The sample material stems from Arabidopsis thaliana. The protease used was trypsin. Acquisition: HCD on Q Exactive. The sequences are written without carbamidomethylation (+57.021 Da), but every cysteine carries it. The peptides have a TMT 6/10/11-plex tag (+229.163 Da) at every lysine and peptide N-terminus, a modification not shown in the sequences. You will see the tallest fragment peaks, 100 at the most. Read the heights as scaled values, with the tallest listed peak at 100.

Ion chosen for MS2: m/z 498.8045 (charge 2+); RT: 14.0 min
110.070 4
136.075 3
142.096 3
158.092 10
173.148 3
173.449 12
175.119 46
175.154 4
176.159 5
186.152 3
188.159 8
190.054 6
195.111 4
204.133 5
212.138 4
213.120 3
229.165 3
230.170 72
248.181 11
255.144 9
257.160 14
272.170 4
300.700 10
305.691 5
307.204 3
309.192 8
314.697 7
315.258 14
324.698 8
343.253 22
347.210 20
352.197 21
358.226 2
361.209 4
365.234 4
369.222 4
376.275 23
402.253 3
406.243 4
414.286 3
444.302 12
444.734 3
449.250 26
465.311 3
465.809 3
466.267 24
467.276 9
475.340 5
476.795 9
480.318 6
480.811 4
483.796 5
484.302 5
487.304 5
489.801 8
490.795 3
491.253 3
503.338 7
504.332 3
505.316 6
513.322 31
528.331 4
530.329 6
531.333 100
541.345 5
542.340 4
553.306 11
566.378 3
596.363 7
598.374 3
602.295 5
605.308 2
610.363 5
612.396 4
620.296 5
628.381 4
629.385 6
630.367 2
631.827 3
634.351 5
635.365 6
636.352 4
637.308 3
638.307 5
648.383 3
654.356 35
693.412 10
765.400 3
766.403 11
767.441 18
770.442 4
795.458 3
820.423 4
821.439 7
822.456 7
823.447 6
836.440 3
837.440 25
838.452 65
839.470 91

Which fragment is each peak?
175.12 y(1) +R, 272.17 y(2) +P, 369.22 y(3) +P, 553.31 y(5) +SP, 654.36 y(6) +T, 343.25 b(1) +L, 444.30 b(2) +T, 531.33 b(3) +S, 628.38 b(4) +P, 158.09 y(1)-NH3, 255.14 y(2)-NH3, 352.20 y(3)-NH3, 449.25 y(4)-NH3, 636.35 y(6)-H2O, 513.32 b(3)-H2O, 315.26 a(1), 503.34 a(3), 489.80 precursor-H2O²⁺, 230.17 cleaved tag

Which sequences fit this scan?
{"LTSPPPR": "confident, 99%"}

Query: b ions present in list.
b1, b2, b3 and b4.

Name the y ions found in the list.
y1, y2, y3, y5 and y6.

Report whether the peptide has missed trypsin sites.
Zero.